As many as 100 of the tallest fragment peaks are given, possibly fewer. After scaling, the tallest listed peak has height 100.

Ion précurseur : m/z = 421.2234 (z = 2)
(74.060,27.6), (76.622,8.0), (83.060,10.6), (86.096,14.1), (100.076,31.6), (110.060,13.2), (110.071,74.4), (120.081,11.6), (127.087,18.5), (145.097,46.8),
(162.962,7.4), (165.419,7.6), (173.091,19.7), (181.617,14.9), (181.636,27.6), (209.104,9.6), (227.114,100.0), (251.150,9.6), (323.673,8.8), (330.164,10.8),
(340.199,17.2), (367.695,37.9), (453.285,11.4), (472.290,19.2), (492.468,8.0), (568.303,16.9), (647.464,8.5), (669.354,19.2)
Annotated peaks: 74.06 -> imm. T; 86.10 -> imm. L/I; 110.07 -> imm. H; 145.10 -> a(2); 173.09 -> b(2); 209.10 -> y(2)-H2O; 227.11 -> y(2); 251.15 -> int LH; 330.16 -> int TDL; 340.20 -> y(3); 367.70 -> b(7)-H2O^2; 453.29 -> y(4); 568.30 -> y(5); 669.35 -> y(6)
Sequences that fit:
1. ATTDLLHA [confident, 99%]
PTMs: none | Molecular formula: C36H60N10O13 | Calculated mass: 840.4341 Da | Explained intensity: 68% | Measured neutral mass: 840.432 Da | Stretches of unproven order: A1-T2, H7-A8

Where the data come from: Sample species: Arabidopsis thaliana. Experimental condition: genotype: DCS1 overexpression (YFP tag); treatment: immunoprecipitation bait DCS1 (YFP tag). The digest was prepared with trypsin. The instrument was Orbitrap Fusion, and the fragmentation method was HCD.